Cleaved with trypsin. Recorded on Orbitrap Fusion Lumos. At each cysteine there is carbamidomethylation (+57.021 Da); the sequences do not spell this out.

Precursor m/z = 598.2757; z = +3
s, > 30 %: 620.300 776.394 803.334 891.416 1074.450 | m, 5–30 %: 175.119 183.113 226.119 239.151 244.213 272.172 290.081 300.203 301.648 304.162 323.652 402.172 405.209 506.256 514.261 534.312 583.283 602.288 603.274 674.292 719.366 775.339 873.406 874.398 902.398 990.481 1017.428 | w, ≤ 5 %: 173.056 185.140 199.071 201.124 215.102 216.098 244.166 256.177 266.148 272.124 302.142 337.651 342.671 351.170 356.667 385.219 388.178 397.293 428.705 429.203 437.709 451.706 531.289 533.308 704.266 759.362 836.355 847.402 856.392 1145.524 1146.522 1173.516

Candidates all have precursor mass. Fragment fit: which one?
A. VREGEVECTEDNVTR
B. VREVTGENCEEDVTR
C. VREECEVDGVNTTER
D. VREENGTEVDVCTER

It's C: VREECEVDGVNTTER.

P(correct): 0.99
Marked peaks: internal-DG = 173.06; y(1) = 175.12; internal-VD = 215.10; internal-NT = 216.10; b(2)-NH3 = 239.15; b(2) = 256.18; internal-VDG = 272.12; internal-EC = 290.08; y(5)-H2O++ = 301.65; y(5)-NH3++ = 302.14; y(2) = 304.16; b(5)++ = 337.65; b(3) = 385.22; y(3)-NH3 = 388.18; b(6)++ = 402.17; y(3) = 405.21; b(7)++ = 451.71; y(4) = 506.26; b(4) = 514.26; y(5)-H2O = 602.29; y(5)-NH3 = 603.27; y(5) = 620.30; b(5) = 674.29; y(6) = 719.37; y(7)-NH3 = 759.36; a(6) = 775.34; y(7) = 776.39; b(6) = 803.33; y(8)-H2O = 873.41; y(8) = 891.42; b(7) = 902.40; y(9) = 990.48; b(8) = 1017.43; b(9) = 1074.45; a(10) = 1145.52; a(10) iso1 = 1146.52; b(10) = 1173.52